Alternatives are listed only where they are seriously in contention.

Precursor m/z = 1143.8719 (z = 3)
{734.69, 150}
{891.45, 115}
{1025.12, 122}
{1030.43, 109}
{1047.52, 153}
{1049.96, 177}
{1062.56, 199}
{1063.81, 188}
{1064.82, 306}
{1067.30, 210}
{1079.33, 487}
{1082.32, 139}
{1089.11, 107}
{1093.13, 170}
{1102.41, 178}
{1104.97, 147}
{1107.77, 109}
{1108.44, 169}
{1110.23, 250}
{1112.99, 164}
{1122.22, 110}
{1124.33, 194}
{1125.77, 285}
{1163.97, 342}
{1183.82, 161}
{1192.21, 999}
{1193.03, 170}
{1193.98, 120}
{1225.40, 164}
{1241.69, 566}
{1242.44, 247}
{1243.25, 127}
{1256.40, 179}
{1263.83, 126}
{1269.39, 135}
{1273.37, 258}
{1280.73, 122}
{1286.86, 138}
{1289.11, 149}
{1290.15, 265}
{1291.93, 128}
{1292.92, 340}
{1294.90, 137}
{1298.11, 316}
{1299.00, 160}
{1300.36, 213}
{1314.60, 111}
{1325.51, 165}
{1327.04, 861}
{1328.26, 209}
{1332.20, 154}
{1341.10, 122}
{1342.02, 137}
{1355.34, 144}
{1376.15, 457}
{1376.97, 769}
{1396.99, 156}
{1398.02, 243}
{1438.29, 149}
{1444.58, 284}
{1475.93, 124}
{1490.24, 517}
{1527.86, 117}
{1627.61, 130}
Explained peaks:
891.45 y16++
1047.52 b10
1063.81 y19++
1163.97 y21++
1192.21 y22++
1241.69 y23++
1298.11 y24++
1327.04 y25++
1376.15 y26++
1490.24 y28++
Peptide call: SSYLN(deam)IVGLVGSIDNDFC(cam)GTDMTIGTDSALHR
Confidence: 75%
Observed mass: 3428.594 Da

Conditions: enzyme=trypsin. Fragmentation type: CID. The fragment scans are low resolution (about ±0.5 m/z).